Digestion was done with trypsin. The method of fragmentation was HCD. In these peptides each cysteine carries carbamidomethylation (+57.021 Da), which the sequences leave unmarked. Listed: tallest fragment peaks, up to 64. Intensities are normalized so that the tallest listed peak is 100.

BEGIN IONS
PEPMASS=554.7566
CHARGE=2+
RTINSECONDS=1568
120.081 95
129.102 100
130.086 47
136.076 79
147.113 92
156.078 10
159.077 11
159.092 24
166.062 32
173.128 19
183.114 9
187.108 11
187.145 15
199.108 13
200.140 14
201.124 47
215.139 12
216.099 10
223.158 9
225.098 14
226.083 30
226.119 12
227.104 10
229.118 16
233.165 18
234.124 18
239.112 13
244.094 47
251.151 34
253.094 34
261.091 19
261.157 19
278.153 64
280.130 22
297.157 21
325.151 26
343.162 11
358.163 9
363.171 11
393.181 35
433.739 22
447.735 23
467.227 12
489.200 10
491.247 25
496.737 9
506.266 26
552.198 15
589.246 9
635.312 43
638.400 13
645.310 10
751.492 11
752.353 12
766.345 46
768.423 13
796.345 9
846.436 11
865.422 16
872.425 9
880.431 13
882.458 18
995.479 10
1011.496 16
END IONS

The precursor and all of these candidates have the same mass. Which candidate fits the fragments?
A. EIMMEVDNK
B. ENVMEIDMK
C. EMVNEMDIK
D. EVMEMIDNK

ENVMEIDMK (B). Matched b and y fragment ions: 2 for A, 9 for B, 4 for C and 4 for D.

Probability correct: 0.99
Peak annotations: y1-H2O 129.102; y1-NH3 130.086; y1 147.113; a2 216.099; b2-H2O 226.083; b2 244.094; y2 278.153; b3-H2O 325.151; b3 343.162; internal-EID 358.163; y3 393.181; internal-MEID 489.200; y4 506.266; y5 635.312; y6 766.345; y7 865.422